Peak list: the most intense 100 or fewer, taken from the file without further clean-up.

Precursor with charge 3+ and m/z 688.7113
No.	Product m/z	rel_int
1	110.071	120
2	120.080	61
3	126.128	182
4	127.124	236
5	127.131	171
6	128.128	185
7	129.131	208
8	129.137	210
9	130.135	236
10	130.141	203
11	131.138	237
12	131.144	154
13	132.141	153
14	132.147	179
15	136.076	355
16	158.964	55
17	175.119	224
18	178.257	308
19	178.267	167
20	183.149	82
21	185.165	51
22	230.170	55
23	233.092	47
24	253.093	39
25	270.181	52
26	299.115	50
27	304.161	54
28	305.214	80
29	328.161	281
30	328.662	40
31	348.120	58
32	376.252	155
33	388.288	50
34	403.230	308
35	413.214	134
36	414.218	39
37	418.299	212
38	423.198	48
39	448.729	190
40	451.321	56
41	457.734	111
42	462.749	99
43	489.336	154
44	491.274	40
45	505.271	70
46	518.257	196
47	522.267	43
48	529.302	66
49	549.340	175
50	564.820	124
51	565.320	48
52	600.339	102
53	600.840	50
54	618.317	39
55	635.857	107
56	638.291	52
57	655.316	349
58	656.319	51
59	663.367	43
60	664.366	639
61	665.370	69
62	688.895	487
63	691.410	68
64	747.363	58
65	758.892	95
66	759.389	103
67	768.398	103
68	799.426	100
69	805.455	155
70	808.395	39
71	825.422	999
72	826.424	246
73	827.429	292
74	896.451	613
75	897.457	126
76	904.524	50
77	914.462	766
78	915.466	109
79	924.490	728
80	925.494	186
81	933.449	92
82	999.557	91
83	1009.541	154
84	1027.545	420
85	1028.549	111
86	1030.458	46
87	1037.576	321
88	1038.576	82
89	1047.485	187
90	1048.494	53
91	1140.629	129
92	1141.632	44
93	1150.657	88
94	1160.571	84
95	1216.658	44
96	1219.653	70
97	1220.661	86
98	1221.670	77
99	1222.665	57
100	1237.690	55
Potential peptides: {"(+304.21)-LMDYSLLVGIHDVER": "very strong, 99%"}
Modified residues: a TMTpro tag on the N-terminus; Share of listed intensity explained: 74%; Backbone bonds with an ion: 14 of 14; Species: Mus musculus; Residues whose order the peaks leave open: none
Annotated peaks:
110.071,imm. H
126.128,tag reporter
127.124,tag reporter
127.131,tag reporter
128.128,tag reporter
129.131,tag reporter
129.137,tag reporter
130.135,tag reporter
130.141,tag reporter
131.138,tag reporter
131.144,tag reporter
132.141,tag reporter
132.147,tag reporter
136.076,imm. Y
175.119,y1
253.093,int HD
270.181,int LVG
304.161,y2
305.214,whole tag
328.161,y5++
328.662,y5++ isotope
403.230,y3
413.214,y7++
418.299,b1
423.198,int GIHD
462.749,y8++
518.257,y4
549.340,b2
638.291,y5-NH3
655.316,y5
656.319,y5 isotope
664.366,b3
665.370,b3 isotope
768.398,y6
808.395,y7-NH3
825.422,y7
826.424,y7 isotope
827.429,b4
896.451,b5-H2O
897.457,b5-H2O isotope
914.462,b5
915.466,b5 isotope
924.490,y8
925.494,y8 isotope
999.557,a6
1009.541,b6-H2O
1027.545,b6
1028.549,b6 isotope
1037.576,y9
1038.576,y9 isotope
1140.629,b7
1141.632,b7 isotope
1150.657,y10
1220.661,y11-NH3
1221.670,y11-NH3 isotope
1222.665,y11-NH3 2nd isotope
1237.690,y11

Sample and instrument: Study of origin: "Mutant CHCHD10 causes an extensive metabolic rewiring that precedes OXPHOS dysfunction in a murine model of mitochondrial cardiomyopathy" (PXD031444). The sample under study is from Mus musculus. Experimental condition: material: heart. The proteins were cleaved with trypsin. Acquisition details: instrument Orbitrap Fusion Lumos, fragmentation HCD.